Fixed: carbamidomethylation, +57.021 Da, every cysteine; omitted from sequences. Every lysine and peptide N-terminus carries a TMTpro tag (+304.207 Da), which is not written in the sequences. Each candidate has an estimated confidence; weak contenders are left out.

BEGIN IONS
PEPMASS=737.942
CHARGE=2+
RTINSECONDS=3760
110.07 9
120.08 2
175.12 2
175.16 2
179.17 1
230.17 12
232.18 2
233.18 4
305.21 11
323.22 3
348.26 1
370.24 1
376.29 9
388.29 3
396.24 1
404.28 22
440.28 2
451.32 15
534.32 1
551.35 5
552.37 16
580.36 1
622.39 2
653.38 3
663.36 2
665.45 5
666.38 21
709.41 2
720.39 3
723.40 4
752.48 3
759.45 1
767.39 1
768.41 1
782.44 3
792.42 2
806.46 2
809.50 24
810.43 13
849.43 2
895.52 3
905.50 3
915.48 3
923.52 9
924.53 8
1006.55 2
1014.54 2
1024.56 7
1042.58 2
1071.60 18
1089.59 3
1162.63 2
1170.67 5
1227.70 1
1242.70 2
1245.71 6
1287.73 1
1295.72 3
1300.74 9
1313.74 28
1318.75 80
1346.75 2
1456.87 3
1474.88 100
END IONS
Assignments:
- 451.32: y(1) +K
- 552.37: y(2) +T
- 665.45: y(3) +I
- 752.48: y(4) +S
- 809.50: y(5) +G
- 924.53: y(6) +D
- 1071.60: y(7) +F
- 404.28: b(1) +V
- 551.35: b(2) +F
- 666.38: b(3) +D
- 723.40: b(4) +G
- 810.43: b(5) +S
- 923.52: b(6) +I
- 1024.56: b(7) +T
- 792.42: b(5)-H2O
- 905.50: b(6)-H2O
- 1006.55: b(7)-H2O
- 376.29: a(1)
- 782.44: a(5)
- 895.52: a(6)
- 1474.88: precursor
- 120.08: immonium F
- 305.21: whole tag
Top candidate: VFDGSITK
Probability correct: 0.99
Modified residues: only the fixed ones
Formula: C55[13C]14H113N11[15N]4O19
Calculated mass: 1473.8688 Da
Matched intensity: 58%
Cleavages seen: 7 of 7
Protein match: Angiotensin-converting enzyme (Ace, P47820)
Residues: 1082-1089
Species: Rattus norvegicus
Order not shown by the fragments: none

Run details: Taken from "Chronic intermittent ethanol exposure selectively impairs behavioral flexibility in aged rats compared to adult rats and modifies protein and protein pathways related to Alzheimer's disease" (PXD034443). The sample originates from Rattus norvegicus. Experimental condition: material: hippocampus; time: aged (70 weeks old at start); tmt mix: ethanol gavage and water gavage rats; fraction: 10. Digestion was done with trypsin. Spectrometer: Q Exactive HF.